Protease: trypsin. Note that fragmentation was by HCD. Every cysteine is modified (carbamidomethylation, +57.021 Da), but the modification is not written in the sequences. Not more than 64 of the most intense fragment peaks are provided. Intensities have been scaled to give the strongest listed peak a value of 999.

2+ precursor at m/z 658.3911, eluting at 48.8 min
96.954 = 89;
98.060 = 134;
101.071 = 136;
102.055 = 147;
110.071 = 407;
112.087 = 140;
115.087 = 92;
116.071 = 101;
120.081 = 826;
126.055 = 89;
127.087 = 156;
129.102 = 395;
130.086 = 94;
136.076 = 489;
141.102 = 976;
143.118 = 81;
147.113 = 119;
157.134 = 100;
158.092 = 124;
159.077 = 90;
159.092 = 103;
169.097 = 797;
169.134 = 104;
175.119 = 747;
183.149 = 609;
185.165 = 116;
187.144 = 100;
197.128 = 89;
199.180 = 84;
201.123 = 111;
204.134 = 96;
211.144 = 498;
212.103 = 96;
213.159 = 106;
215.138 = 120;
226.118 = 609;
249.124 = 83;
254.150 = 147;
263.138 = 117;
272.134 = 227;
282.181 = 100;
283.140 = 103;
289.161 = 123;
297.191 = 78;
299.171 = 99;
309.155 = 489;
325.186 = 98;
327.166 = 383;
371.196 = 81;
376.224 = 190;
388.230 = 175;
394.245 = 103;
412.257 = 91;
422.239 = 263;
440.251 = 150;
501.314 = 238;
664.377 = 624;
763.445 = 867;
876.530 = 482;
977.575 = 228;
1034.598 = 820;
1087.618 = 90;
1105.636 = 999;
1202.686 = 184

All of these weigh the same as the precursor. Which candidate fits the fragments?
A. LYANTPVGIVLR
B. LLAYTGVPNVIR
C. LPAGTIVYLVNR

Answer: C, LPAGTIVYLVNR. b and y ions matched: 2 for A, 3 for B and 14 for C.

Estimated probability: 99%
Assignments: 112.087 -> R-NH3 immonium, 136.076 -> Y immonium, 141.102 -> internal-PA-CO, 158.092 -> y1-NH3+, 159.077 -> internal-GT, 169.097 -> internal-PA, 175.119 -> y1+, 183.149 -> a2+, 185.165 -> internal-IV-CO, 187.144 -> internal-TI-CO, 197.128 -> internal-TI-H2O, 211.144 -> b2+, 213.159 -> internal-IV, 215.138 -> internal-TI, 226.118 -> internal-PAG, 263.138 -> internal-VY, 272.134 -> y2-NH3+, 282.181 -> b3+, 289.161 -> y2+, 327.166 -> internal-PAGT, 376.224 -> internal-IVY, 388.230 -> y3+, 412.257 -> a5+, 422.239 -> b5-H2O+, 440.251 -> b5+, 501.314 -> y4+, 664.377 -> y5+, 763.445 -> y6+, 876.530 -> y7+, 977.575 -> y8+, 1034.598 -> y9+, 1087.618 -> y10-H2O+, 1105.636 -> y10+, 1202.686 -> y11+